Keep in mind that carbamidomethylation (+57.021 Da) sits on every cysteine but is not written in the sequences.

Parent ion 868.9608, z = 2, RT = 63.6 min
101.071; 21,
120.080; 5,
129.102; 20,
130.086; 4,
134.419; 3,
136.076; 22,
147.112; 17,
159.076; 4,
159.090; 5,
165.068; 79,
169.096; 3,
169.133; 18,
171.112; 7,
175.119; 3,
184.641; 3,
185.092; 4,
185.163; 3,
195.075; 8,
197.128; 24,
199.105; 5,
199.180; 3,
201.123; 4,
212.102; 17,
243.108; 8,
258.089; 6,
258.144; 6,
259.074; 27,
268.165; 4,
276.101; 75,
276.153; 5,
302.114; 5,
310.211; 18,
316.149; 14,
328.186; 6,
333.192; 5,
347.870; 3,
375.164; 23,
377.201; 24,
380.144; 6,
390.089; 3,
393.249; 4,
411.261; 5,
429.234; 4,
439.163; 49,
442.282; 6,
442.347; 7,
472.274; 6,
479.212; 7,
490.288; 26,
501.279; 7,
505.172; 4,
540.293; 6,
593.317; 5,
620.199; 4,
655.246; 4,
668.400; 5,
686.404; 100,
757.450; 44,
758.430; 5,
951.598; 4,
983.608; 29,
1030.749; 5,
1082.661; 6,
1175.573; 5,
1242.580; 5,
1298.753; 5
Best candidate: M(ox)QYTDVIIAPVLTEK (very high, 99%)
Elemental formula: C78H129N17O25S
Annotation:
immonium Q: 101.071
y1-H2O: 129.102
y1-NH3: 130.086
immonium Y: 136.076
y1: 147.112
internal AP: 169.096
internal PV-CO: 169.133
internal PV: 197.128
b2-CH4SO: 212.102
b2-H2O: 258.089
y2-H2O: 258.144
b2-NH3: 259.074
internal APV: 268.165
b2: 276.101
y2: 276.153
internal PVL: 310.211
internal TDV: 316.149
internal DVI: 328.186
b3-CH4SO: 375.164
y3: 377.201
internal YTD: 380.144
internal PVLT: 411.261
internal TDVI: 429.234
b3: 439.163
y4-H2O: 472.274
internal YTDV: 479.212
y4: 490.288
y6-H2O: 668.400
y6: 686.404
y7: 757.450
y9: 983.608
y12: 1298.753

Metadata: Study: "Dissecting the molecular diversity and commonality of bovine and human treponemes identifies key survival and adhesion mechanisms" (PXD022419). Sample details: material: cell pellet. Proteins were cut into peptides with trypsin. Measured on Q Exactive.